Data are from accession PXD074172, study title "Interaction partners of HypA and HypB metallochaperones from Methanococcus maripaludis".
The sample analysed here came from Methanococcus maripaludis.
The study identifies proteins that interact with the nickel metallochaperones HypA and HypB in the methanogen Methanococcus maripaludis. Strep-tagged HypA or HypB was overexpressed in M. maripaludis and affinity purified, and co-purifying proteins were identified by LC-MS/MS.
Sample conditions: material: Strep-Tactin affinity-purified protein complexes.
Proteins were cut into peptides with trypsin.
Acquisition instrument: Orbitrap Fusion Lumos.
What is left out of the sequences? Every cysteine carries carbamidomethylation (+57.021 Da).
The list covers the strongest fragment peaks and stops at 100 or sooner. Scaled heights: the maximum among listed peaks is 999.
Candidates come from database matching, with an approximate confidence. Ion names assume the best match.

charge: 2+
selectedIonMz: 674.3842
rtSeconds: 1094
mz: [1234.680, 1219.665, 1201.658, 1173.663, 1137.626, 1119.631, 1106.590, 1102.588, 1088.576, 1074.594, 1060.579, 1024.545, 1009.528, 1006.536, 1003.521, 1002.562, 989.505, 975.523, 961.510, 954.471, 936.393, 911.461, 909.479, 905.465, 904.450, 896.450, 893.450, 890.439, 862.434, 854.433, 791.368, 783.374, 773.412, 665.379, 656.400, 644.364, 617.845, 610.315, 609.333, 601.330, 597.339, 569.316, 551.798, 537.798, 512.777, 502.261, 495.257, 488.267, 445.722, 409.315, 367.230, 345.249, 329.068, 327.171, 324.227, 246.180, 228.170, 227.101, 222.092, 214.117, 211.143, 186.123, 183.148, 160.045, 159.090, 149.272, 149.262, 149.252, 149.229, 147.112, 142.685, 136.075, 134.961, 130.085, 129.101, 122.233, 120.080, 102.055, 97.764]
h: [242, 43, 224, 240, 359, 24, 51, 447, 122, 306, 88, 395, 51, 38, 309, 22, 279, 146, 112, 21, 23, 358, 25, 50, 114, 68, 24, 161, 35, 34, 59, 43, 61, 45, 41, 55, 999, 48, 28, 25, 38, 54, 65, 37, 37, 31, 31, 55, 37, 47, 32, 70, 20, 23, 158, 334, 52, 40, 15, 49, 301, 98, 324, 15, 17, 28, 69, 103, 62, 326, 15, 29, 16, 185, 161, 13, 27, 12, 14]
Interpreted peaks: {"617.845": "y11++", "1102.588": "b10", "1024.545": "y9", "1137.626": "y10", "911.461": "y8", "246.180": "y2", "147.112": "y1", "183.148": "a2", "1003.521": "b9", "1074.594": "a10", "211.143": "b2", "1234.680": "y11", "1173.663": "a11", "1201.658": "b11", "130.085": "y1-NH3", "129.101": "y1-H2O", "324.227": "b3", "975.523": "a9", "904.450": "b8", "345.249": "y3", "773.412": "b7", "569.316": "y10++", "228.170": "y2-H2O", "665.379": "parent-H2O++", "1006.536": "y9-H2O", "512.777": "y9++", "854.433": "y7", "609.333": "y11-NH3++", "893.450": "y8-H2O"}
Top candidate: IPLLGQEMVVVK with a sodium ion in place of a proton (+21.982 Da) (unlocalised)
Match probability: 90%
Other possibilities: none
Measured neutral mass: 1346.754 Da